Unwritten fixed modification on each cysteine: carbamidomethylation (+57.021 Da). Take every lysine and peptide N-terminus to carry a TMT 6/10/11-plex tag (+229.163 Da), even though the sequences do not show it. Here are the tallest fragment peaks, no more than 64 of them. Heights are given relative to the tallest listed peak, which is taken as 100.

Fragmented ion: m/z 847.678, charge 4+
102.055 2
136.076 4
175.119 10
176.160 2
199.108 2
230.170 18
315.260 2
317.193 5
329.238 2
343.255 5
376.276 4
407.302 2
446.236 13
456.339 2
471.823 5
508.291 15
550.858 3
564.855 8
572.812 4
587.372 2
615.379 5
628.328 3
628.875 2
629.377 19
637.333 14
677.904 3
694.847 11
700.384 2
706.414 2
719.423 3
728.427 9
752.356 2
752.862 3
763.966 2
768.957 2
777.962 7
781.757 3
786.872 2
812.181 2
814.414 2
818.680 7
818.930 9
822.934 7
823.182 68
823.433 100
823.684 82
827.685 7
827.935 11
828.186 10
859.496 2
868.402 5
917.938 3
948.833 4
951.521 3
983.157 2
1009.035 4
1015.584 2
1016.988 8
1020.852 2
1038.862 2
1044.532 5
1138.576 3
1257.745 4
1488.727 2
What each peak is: y1+ at 175.119; y3+ at 317.193; y4+ at 446.236; y7+ at 1015.584; y7++ at 508.291; y8++ at 572.812; y9++ at 637.333; y10++ at 694.847; y11++ at 752.356; b1+ at 343.255; b2+ at 456.339; b3++ at 407.302; b4++ at 471.823; b6++ at 564.855; b7+ at 1257.745; b7++ at 629.377; b8++ at 677.904; b9++ at 728.427; b10++ at 777.962; b11++ at 859.496; y9-H2O++ at 628.328; y12-H3PO4++ at 786.872; y13-H3PO4++ at 868.402; y14-H3PO4++ at 917.938; y16-H3PO4++ at 1016.988; b9-H2O++ at 719.423; b10-H2O++ at 768.957; b13-H3PO4++ at 951.521; b14-H3PO4++ at 1009.035; a1+ at 315.260; parent-H3PO4++++ at 823.182; PT internal at 199.108; immonium E at 102.055; immonium Y at 136.076; cleaved tag at 230.170; y11++ M+1 at 752.862; parent-H3PO4++++ M+1 at 823.433; parent-H3PO4++++ M+2 at 823.684
Best candidate: LLKEGEEPTVYS[+79.9663]DDEEPKDEAAR (confidence 0.99)
Modified residues: phosphorylation on S12
Formula: C135[13C]12H235N31[15N]3O54P
Matched intensity: 81%
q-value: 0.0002
From protein: Membrane-associated progesterone receptor component 1 (Pgrmc1, P70580)
Organism: Rattus norvegicus
Measured neutral mass: 3386.683 Da

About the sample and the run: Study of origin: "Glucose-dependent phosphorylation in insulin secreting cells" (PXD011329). This sample is of Rattus norvegicus origin. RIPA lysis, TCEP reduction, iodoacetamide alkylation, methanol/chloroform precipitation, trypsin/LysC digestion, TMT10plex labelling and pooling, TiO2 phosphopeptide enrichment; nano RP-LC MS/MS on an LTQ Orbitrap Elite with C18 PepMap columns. Sample conditions: strain: INS-1E; material: cell lysate; medium: Krebs-Ringer bicarbonate HEPES buffer; extract: TiO2 phosphopeptide-enriched; multiplexed conditions: high glucose 16.7 mM and low glucose 2.5 mM at 5, 30 and 60 min. The enzyme used for digestion was trypsin. The mass spectrometer used for acquisition was LTQ Orbitrap Elite.